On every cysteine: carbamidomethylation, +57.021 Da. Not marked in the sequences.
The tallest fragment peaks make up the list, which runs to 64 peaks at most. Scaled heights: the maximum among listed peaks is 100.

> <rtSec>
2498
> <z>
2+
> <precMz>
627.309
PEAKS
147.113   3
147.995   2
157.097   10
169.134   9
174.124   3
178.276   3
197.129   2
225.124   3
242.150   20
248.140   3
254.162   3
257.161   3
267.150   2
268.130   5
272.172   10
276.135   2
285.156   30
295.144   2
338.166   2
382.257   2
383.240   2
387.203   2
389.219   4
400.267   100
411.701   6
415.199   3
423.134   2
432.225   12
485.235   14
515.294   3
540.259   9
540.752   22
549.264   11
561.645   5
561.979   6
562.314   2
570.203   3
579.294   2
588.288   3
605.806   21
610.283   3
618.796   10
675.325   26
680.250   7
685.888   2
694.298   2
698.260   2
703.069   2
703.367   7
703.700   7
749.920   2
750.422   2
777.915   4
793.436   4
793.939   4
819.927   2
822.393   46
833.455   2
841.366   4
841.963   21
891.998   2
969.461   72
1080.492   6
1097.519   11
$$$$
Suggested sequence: [Carbamyl]-LQFFCDPRK [likely]
Neutral mass: 1252.603 Da
Ions assigned:
mz,ion
400.267,y3
969.461,y7
822.393,y6
285.156,b2
675.325,y5
540.752,y8-NH3^2+
485.235,y7^2+
432.225,b3
1097.519,y8
549.264,y8^2+
618.796,precursor-NH3^2+
157.097,b1
540.259,y8-H2O^2+
1080.492,y8-NH3
411.701,y6^2+
268.130,b2-NH3
515.294,y4
415.199,b3-NH3
248.140,internal QF-CO
257.161,a2
570.203,internal FFCD
147.113,y1
254.162,internal PR
276.135,internal QF
423.134,internal FCD
267.150,internal FF-CO
383.240,y3-NH3
295.144,internal FF
382.257,y3-H2O
579.294,b4
338.166,y5^2+

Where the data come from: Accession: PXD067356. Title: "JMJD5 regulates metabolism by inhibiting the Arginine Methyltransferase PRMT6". The study's record names Homo sapiens and Mus musculus. Recorded for this sample: genotype: JMJD5 wild type. Peptides were generated by digestion with trypsin. Spectra from Orbitrap Fusion Lumos, fragmentation method HCD.